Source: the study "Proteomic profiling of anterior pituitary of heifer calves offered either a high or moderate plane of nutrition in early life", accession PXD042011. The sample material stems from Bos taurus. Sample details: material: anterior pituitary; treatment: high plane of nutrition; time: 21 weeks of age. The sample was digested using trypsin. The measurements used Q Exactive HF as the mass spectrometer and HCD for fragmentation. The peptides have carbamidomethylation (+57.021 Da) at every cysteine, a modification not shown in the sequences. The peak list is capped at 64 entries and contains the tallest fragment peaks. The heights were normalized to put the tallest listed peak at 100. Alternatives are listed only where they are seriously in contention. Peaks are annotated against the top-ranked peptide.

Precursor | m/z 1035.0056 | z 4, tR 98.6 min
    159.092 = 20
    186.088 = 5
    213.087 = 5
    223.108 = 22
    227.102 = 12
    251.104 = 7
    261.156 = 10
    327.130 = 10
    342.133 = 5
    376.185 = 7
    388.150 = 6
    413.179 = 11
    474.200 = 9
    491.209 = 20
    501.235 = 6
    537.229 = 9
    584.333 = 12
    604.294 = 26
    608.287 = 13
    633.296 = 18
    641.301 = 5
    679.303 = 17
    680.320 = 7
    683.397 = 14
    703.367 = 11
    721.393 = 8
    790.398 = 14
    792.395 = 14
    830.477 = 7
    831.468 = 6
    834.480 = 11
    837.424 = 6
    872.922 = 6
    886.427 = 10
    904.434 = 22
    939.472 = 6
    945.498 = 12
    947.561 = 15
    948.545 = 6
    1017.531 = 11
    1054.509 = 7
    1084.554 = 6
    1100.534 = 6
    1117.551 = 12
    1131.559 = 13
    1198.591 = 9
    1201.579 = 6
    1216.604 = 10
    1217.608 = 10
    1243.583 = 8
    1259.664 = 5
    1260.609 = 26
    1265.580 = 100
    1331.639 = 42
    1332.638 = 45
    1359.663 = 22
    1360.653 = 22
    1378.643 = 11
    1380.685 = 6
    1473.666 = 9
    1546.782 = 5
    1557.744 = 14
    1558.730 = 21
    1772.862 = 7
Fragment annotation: y4 at 537.23, y6 +AA at 679.30, y7 +I at 792.40, y8 +F at 939.47, y11 +PDN at 1265.58, y11^2 at 633.30, y12 +L at 1378.64, b2 +SY at 251.10, b10 at 1084.55, y12-H2O at 1360.65, a2 at 223.11, int. PDN at 327.13, int. PDNF at 474.20
Suggested sequence: SYPGPQLDILIDQGKEDEFLSDGQLLPDNFIAACTEK
Conf.: 60%
Runners-up: something unlisted, probability 40%